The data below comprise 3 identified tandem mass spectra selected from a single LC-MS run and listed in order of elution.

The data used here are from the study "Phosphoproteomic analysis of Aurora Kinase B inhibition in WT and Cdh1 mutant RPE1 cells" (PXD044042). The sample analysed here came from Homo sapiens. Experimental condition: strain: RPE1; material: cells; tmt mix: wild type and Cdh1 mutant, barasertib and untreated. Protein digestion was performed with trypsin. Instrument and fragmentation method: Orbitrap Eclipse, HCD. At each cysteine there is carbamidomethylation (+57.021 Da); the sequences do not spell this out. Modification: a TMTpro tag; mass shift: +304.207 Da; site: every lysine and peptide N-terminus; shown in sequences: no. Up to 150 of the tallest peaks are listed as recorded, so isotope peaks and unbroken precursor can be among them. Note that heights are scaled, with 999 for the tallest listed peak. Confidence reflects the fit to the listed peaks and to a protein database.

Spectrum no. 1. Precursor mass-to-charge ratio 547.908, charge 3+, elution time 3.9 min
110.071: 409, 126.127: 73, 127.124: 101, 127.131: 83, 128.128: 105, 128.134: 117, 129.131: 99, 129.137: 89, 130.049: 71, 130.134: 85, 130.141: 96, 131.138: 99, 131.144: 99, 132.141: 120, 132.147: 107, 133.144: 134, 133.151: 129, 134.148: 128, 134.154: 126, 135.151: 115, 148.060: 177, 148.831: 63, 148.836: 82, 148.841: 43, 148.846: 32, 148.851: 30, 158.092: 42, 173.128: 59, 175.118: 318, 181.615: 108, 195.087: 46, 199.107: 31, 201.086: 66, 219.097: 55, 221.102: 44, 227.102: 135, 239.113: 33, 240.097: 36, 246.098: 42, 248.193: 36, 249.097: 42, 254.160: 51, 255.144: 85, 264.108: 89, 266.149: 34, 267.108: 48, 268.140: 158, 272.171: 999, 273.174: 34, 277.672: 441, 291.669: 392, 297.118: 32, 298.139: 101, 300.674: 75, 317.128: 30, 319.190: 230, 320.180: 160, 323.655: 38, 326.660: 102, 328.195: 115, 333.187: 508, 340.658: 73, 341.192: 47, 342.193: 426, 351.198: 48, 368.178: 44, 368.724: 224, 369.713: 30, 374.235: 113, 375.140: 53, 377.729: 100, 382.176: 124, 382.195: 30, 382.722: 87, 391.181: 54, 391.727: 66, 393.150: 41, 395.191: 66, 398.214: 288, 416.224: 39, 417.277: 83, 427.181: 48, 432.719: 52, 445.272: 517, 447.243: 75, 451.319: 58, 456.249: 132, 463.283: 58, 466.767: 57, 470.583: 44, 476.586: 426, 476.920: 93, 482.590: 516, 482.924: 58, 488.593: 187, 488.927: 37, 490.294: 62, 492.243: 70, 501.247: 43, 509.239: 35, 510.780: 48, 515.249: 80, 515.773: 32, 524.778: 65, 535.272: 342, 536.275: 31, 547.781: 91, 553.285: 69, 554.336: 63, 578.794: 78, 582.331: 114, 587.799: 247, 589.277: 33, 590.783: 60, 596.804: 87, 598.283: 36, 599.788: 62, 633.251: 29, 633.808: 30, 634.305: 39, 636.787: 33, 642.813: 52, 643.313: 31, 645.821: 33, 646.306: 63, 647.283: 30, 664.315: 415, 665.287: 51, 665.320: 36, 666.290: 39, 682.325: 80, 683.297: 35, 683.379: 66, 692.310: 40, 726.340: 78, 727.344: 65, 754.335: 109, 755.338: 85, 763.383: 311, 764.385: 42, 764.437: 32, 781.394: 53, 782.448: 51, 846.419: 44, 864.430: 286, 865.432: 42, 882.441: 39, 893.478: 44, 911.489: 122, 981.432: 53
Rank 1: S[+79.9663]AHTVEHGS[+79.9663]PR
Assignment confidence: firm, 99%
Precursor neutral mass: 1640.702 Da
Assigned peaks: y2 at 272.171, b2-H3PO4 at 445.272, b4-H3PO4(2+) at 342.193, y6-H3PO4 at 664.315, imm(H) at 110.071, b3-H3PO4(2+) at 291.669, y5-H3PO4 at 535.272, y1 at 175.118, y7-H3PO4 at 763.383, y4-H3PO4 at 398.214, y8-H3PO4 at 864.430, y5-H3PO4(2+) at 268.140, reporter ion at 133.144, b6-H3PO4(2+) at 456.249, reporter ion at 133.151, reporter ion at 134.148, reporter ion at 134.154, b4-H2O(2+) at 382.176, b6-H3PO4 at 911.489, reporter ion at 132.141, reporter ion at 128.134, reporter ion at 135.151, b3-H3PO4 at 582.331, reporter ion at 132.147, reporter ion at 128.128, reporter ion at 127.124, reporter ion at 129.131, reporter ion at 131.138, reporter ion at 131.144, reporter ion at 130.141, reporter ion at 129.137, y2-NH3 at 255.144, reporter ion at 130.134, reporter ion at 127.131, precursor-H3PO4(3+) at 515.249, reporter ion at 126.127, b3(2+) at 340.658, b8-H3PO4(2+) at 553.285, b4-H3PO4 at 683.379, b5-H3PO4(2+) at 391.727, b7-H3PO4(2+) at 524.778, b4(2+) at 391.181, y8-H3PO4(2+) at 432.719, y2-H2O at 254.160, b5-H3PO4 at 782.448, int. EH at 267.108, y3-H3PO4 at 341.192, int. HG at 195.087, int. HT-H2O at 221.102, y9-H3PO4(2+) at 501.247, y7-H3PO4 iso1 at 764.385, y8-H3PO4 iso1 at 865.432, y1-NH3 at 158.092, int. EH-H2O at 249.097, y6-H3PO4 iso1 at 665.320, y2 iso1 at 273.174, int. HT at 239.113, b9-H3PO4(2+) at 636.787, y5-H3PO4 iso1 at 536.275, y7-H3PO4(2+) at 382.195, y5(2+) at 317.128, y5 at 633.251

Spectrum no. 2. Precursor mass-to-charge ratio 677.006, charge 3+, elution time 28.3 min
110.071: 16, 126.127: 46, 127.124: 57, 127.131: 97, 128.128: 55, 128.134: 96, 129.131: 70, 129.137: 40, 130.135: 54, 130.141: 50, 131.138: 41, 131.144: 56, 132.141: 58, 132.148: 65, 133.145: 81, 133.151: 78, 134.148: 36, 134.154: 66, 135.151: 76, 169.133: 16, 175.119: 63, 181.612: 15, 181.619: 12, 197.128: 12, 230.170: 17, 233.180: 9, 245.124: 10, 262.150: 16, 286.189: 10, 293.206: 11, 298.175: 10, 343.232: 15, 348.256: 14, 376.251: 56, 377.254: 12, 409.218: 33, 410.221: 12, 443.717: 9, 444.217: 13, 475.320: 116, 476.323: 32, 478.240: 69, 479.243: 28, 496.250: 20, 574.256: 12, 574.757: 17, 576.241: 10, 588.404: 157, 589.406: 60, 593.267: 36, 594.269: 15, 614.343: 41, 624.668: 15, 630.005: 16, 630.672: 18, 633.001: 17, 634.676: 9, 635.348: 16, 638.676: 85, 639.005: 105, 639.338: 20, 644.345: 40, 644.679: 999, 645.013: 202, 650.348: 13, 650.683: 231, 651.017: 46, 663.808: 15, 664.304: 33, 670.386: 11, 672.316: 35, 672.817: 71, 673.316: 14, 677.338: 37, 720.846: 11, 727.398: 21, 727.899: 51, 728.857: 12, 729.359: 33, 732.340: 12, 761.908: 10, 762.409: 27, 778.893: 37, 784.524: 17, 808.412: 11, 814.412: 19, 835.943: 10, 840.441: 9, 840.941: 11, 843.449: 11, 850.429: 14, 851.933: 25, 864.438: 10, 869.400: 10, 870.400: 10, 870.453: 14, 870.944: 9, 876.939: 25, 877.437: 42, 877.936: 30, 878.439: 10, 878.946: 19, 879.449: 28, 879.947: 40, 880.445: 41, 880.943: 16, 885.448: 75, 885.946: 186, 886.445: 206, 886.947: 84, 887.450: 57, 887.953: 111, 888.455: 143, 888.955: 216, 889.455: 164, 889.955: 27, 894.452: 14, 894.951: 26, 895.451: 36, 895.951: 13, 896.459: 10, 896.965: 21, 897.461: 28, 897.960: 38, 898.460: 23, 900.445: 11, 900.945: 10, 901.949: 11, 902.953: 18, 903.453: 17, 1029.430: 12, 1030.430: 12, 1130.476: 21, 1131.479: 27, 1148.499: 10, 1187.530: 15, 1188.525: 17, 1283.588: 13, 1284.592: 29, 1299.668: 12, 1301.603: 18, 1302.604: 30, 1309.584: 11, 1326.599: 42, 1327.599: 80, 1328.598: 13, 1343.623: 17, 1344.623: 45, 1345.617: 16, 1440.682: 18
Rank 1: AVLPVTCHRDS[+79.9663]FSR
Assignment confidence: good, 95%
Precursor neutral mass: 2027.996 Da
Assigned peaks: b3 at 588.404, b2 at 475.320, reporter ion at 127.131, reporter ion at 128.134, reporter ion at 133.145, reporter ion at 133.151, reporter ion at 135.151, reporter ion at 129.131, y4-H3PO4 at 478.240, reporter ion at 134.154, reporter ion at 132.148, y1 at 175.119, b3 iso1 at 589.406, reporter ion at 132.141, reporter ion at 127.124, b1 at 376.251, reporter ion at 131.144, reporter ion at 128.128, reporter ion at 130.135, reporter ion at 130.141, reporter ion at 126.127, reporter ion at 131.138, reporter ion at 129.137, precursor-H3PO4(3+) at 644.345, reporter ion at 134.148, y5-H3PO4 at 593.267, y11-H3PO4(2+) at 672.316, y3 at 409.218, b2 iso1 at 476.323, y4-H3PO4 iso1 at 479.243, b10(2+) at 727.398, y11-H3PO4 at 1343.623, b5 at 784.524, y2 at 262.150, imm(H) at 110.071, y5-H3PO4 iso1 at 594.269, a1 at 348.256, b1 iso1 at 377.254, y3 iso1 at 410.221, y12-H3PO4(2+) at 728.857, y9-H3PO4(2+) at 574.256, y2-NH3 at 245.124, b11-H3PO4(2+) at 761.908, y7-H3PO4(2+) at 443.717

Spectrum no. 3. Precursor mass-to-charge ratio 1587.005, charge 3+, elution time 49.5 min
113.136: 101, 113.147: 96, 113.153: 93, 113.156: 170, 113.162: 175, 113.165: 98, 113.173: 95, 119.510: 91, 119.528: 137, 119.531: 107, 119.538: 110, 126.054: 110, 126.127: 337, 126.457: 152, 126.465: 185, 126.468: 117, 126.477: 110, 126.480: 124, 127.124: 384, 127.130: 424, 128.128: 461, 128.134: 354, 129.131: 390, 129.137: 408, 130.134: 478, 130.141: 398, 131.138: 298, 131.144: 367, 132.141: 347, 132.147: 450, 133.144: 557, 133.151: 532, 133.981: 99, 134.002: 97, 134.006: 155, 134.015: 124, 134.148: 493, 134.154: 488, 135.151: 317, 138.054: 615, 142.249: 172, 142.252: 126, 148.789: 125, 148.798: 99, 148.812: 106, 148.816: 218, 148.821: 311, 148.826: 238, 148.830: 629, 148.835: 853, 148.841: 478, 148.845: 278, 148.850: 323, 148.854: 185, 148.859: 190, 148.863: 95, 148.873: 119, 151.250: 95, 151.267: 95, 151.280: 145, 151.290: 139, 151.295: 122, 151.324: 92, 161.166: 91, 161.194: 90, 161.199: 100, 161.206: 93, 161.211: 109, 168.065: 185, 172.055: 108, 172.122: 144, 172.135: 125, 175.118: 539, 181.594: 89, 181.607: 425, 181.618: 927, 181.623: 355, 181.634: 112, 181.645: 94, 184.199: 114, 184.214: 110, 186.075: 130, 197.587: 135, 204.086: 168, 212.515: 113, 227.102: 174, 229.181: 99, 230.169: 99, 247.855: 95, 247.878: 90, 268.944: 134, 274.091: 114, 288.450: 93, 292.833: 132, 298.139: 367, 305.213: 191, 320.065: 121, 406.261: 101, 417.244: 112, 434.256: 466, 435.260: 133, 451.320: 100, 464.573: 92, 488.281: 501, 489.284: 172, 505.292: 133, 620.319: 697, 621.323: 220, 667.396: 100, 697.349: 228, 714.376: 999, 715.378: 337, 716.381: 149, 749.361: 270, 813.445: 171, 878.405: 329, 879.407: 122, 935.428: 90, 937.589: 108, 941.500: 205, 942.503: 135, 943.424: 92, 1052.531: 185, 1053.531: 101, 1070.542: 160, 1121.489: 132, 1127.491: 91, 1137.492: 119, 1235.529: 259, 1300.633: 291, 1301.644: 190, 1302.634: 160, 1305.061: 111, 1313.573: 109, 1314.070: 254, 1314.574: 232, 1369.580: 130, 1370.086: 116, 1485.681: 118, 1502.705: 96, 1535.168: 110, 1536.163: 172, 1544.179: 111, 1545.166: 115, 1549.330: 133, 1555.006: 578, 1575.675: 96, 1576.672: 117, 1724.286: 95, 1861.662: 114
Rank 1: EADEEGGENGPADQGFQPQEEEEREDS[+79.9663]DTEEQVPEALER
Assignment confidence: good, 90%
Precursor neutral mass: 4757.993 Da
Assigned peaks: y6 at 714.376, b3 at 620.319, reporter ion at 133.144, y1 at 175.118, reporter ion at 133.151, y4 at 488.281, reporter ion at 134.148, reporter ion at 134.154, reporter ion at 130.134, b1 at 434.256, reporter ion at 128.128, reporter ion at 132.147, reporter ion at 127.130, reporter ion at 129.137, reporter ion at 130.141, reporter ion at 129.131, reporter ion at 127.124, reporter ion at 131.144, int. PEA at 298.139, reporter ion at 128.134, reporter ion at 132.141, reporter ion at 126.127, y6 iso1 at 715.378, b5 at 878.405, reporter ion at 135.151, reporter ion at 131.138, y11 at 1300.633, b4 at 749.361, b9 at 1235.529, y22-H3PO4(2+) iso1 at 1314.070, y22-H3PO4(2+) iso2 at 1314.574, y6-NH3 at 697.349, b3 iso1 at 621.323, y8 at 941.500, tag ion at 305.213, y11 iso1 at 1301.644, y9-H2O at 1052.531, y4 iso1 at 489.284, y7 at 813.445, y9 at 1070.542, y6 iso2 at 716.381, y8 iso1 at 942.503, b1 iso1 at 435.260, b2 at 505.292, b8 at 1121.489, b5 iso1 at 879.407, b13 iso1 at 1576.672, y3 at 417.244, y22-H3PO4(2+) at 1313.573, y9-H2O iso1 at 1053.531, a1 at 406.261, b13 at 1575.675, b6 at 935.428